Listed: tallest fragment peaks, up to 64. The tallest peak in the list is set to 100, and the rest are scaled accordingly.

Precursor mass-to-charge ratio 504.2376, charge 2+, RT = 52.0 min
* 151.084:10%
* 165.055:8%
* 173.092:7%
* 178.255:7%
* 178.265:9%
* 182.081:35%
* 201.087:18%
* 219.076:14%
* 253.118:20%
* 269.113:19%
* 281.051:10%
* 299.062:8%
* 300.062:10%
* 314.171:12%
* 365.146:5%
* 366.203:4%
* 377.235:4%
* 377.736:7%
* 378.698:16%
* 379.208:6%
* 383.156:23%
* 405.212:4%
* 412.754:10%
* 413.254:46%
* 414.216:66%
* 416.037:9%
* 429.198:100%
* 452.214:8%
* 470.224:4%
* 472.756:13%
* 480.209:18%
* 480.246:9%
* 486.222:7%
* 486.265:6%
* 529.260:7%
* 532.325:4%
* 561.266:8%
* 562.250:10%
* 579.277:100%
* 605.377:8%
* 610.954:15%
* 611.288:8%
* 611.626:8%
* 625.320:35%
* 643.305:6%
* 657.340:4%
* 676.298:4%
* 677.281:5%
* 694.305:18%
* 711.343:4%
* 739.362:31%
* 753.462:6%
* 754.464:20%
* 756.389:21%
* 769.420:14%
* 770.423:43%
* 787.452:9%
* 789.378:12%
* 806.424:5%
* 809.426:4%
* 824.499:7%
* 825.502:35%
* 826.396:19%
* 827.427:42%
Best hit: AELDPVNSY
How sure: high
PTMs: none
Molecular formula: C44H66N10O17
Calculated mass: 1006.4607 Da
Error: -0.1 ppm
Backbone bonds with an ion: 6 of 8
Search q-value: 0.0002
Protein's organism: Homo sapiens
Order not shown by the fragments: A1-E2, P5-V6
Peak labels:
* 151.084:10% = unknown
* 165.055:8% = unknown
* 173.092:7% = a(2)
* 178.255:7% = unknown
* 178.265:9% = unknown
* 182.081:35% = y(1)
* 201.087:18% = b(2)
* 219.076:14% = unknown
* 253.118:20% = unknown
* 269.113:19% = y(2)
* 281.051:10% = unknown
* 299.062:8% = unknown
* 300.062:10% = unknown
* 314.171:12% = b(3)
* 365.146:5% = y(3)-H2O
* 366.203:4% = unknown
* 377.235:4% = unknown
* 377.736:7% = unknown
* 378.698:16% = unknown
* 379.208:6% = unknown
* 383.156:23% = y(3)
* 405.212:4% = unknown
* 412.754:10% = unknown
* 413.254:46% = unknown
* 414.216:66% = unknown
* 416.037:9% = unknown
* 429.198:100% = b(4)
* 452.214:8% = unknown
* 470.224:4% = unknown
* 472.756:13% = unknown
* 480.209:18% = unknown
* 480.246:9% = unknown
* 486.222:7% = unknown
* 486.265:6% = unknown
* 529.260:7% = unknown
* 532.325:4% = unknown
* 561.266:8% = y(5)-H2O
* 562.250:10% = y(5)-NH3
* 579.277:100% = y(5)
* 605.377:8% = unknown
* 610.954:15% = unknown
* 611.288:8% = unknown
* 611.626:8% = unknown
* 625.320:35% = b(6)
* 643.305:6% = unknown
* 657.340:4% = unknown
* 676.298:4% = y(6)-H2O
* 677.281:5% = y(6)-NH3
* 694.305:18% = y(6)
* 711.343:4% = unknown
* 739.362:31% = b(7)
* 753.462:6% = unknown
* 754.464:20% = unknown
* 756.389:21% = unknown
* 769.420:14% = unknown
* 770.423:43% = unknown
* 787.452:9% = unknown
* 789.378:12% = y(7)-H2O
* 806.424:5% = unknown
* 809.426:4% = unknown
* 824.499:7% = unknown
* 825.502:35% = unknown
* 826.396:19% = b(8)
* 827.427:42% = unknown

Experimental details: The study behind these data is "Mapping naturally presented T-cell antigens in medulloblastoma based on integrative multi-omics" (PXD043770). This one is from Homo sapiens. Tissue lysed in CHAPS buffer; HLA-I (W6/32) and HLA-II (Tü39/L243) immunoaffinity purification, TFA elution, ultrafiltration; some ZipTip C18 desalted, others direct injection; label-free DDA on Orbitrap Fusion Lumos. The sample: material: brain tumor tissue; clinical group: medulloblastoma; extract: HLA class I immunoprecipitation (W6/32). The spectra come from peptides that were not subjected to protease digestion. Precursors were fragmented using CID; instrument: Orbitrap Fusion Lumos.